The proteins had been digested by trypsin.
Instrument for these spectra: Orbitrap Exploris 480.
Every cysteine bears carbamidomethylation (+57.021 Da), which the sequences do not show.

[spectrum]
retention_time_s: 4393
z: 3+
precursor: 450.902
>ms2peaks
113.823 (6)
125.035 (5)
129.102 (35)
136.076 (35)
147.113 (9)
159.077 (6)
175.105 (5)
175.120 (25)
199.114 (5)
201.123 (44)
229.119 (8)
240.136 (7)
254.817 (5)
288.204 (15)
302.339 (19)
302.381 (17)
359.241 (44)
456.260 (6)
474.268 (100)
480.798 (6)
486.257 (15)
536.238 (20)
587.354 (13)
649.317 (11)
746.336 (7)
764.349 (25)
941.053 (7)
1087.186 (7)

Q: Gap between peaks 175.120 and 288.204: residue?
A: Subtraction gives 113.084, which matches the residue mass of leucine or isoleucine (L/I) (113.084).

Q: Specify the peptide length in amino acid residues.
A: Peptide length = 11 residues.

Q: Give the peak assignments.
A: {"136.076": "immonium Y", "175.120": "y1", "201.123": "a2", "229.119": "b2", "288.204": "y2", "359.241": "y3", "456.260": "y4-H2O", "474.268": "y4", "486.257": "b4", "536.238": "int(KEYD)", "587.354": "y5", "649.317": "b5", "746.336": "b6-H2O", "764.349": "b6"}

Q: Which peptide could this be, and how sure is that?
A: DIKEYDIDALR
Estimated probability: 99%

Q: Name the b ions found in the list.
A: b2, b4, b5 and b6.

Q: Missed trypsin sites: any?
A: No cut occurred after K3, so the count is 1.

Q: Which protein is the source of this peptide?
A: Iron-sulfur clusters transporter ATM1, mitochondrial (ATM1, P40416), residues 499 to 509.

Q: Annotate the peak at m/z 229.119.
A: You are looking at b2 at m/z 229.119, which corresponds to the first 2 residues (DI), charge 1+.